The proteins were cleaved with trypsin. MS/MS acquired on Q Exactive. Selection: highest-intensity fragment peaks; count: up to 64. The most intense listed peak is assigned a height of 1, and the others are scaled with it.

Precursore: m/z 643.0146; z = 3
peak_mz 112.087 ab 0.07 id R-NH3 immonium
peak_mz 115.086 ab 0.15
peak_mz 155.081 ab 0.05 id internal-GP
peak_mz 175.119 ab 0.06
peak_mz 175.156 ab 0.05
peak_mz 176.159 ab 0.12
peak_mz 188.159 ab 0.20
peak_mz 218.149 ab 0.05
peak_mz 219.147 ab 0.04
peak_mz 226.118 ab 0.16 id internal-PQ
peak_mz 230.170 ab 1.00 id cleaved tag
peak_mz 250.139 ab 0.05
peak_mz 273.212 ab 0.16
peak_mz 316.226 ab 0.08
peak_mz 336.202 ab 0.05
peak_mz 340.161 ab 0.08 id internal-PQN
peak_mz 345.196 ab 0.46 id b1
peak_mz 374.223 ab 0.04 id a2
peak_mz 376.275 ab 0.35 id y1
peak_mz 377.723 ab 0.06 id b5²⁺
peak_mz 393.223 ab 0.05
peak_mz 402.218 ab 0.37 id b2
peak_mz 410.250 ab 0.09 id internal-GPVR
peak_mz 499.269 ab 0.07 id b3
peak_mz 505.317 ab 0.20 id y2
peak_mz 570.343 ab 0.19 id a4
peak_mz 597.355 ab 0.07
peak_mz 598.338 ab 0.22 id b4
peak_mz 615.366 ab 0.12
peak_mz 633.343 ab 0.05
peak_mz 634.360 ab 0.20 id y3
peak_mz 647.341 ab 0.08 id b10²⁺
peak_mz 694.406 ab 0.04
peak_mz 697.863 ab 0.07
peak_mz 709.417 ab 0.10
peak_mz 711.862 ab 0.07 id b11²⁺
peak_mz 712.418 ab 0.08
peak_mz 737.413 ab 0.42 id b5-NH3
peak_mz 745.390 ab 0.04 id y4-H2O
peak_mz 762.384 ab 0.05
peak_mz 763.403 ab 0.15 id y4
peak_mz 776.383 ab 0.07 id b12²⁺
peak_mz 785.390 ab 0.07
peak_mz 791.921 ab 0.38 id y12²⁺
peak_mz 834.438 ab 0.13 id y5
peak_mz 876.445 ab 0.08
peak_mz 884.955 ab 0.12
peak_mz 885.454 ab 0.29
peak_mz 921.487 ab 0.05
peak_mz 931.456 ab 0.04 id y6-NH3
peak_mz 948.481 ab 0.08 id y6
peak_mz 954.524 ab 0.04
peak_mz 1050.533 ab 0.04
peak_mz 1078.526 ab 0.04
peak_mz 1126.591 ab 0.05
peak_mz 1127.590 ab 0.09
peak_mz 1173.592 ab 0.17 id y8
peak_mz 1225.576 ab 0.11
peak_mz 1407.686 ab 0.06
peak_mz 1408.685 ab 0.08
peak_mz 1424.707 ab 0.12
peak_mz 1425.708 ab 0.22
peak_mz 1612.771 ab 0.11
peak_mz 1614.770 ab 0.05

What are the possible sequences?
{"(+229.16)-DGPVRPQNAEEEK(+229.16)": 0.99}